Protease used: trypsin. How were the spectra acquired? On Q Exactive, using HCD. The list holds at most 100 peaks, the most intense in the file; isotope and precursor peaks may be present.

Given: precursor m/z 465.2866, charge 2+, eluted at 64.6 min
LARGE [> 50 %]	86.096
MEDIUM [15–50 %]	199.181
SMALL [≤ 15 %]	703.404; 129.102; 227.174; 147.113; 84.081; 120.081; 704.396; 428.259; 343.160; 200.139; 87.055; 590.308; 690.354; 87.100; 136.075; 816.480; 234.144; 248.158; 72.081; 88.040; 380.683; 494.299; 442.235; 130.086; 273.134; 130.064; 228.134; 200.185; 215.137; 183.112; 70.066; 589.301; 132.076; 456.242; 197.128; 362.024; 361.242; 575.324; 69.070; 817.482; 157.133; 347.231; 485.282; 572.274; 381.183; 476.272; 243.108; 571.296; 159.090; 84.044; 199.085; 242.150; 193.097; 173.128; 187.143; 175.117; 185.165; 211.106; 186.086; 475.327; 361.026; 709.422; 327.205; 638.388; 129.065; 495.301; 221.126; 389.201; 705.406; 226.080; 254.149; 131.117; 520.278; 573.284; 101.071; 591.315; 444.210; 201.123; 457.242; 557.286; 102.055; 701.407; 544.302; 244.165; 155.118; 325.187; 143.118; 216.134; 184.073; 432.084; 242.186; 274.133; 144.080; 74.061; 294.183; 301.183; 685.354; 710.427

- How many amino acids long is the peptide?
  8 residues long.

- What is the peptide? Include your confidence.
  ILLNDLTK, probability 99%

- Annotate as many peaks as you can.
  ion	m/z
immonium L/I	86.096
a2	199.181
y6	703.404
y1-H2O	129.102
b2	227.174
y1	147.113
immonium K-NH3	84.081
internal LND	343.160
internal LN-CO	200.139
immonium N	87.055
y5	590.308
immonium L/I isotope	87.100
y7	816.480
y2	248.158
immonium D	88.040
y1-NH3	130.086
internal LN	228.134
a2 isotope	200.185
internal LT	215.137
internal LLND	456.242
internal LT-H2O	197.128
y3	361.242
y7 isotope	817.482
y4	476.272
internal LT-CO	187.143
y5 isotope	591.315
internal NDLT	444.210
internal LLND isotope	457.242
immonium T	74.061

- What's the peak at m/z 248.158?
  m/z 248.158 = y2; the last 2 residues (TK), charge 1+.

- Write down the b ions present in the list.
  b2.